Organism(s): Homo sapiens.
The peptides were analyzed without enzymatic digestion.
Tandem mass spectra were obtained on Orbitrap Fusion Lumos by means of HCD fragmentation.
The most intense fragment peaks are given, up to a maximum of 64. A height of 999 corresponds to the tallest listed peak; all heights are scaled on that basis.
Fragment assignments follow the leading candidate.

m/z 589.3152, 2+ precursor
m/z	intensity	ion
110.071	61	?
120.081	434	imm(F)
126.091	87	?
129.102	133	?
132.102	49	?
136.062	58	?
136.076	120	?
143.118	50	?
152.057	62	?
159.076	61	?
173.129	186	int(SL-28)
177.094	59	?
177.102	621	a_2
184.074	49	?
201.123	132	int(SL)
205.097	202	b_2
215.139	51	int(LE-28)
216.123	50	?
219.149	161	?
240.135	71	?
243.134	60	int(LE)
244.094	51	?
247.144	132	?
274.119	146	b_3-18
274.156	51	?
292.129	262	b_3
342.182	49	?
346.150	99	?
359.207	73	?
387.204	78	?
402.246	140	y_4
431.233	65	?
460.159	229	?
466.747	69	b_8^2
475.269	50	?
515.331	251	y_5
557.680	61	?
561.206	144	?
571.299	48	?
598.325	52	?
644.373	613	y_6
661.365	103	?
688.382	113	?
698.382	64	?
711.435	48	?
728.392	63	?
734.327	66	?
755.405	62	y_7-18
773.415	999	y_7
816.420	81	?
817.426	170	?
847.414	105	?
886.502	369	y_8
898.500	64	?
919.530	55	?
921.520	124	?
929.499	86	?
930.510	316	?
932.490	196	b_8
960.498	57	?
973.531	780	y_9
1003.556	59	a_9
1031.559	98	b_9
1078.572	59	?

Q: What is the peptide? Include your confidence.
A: GFSLEELRVAG
Confidence in the match: confident

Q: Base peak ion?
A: The signal at m/z 773.415 corresponds to y_7, namely the last 7 residues (EELRVAG), charge 1+.

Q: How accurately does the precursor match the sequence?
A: Error in ppm: +1.7 (calculated m/z 589.3142).

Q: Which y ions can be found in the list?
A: y4, y5, y6, y7, y8 and y9.

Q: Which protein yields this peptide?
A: Large ribosomal subunit protein eL13 (RPL13, P26373), residues 75 to 85.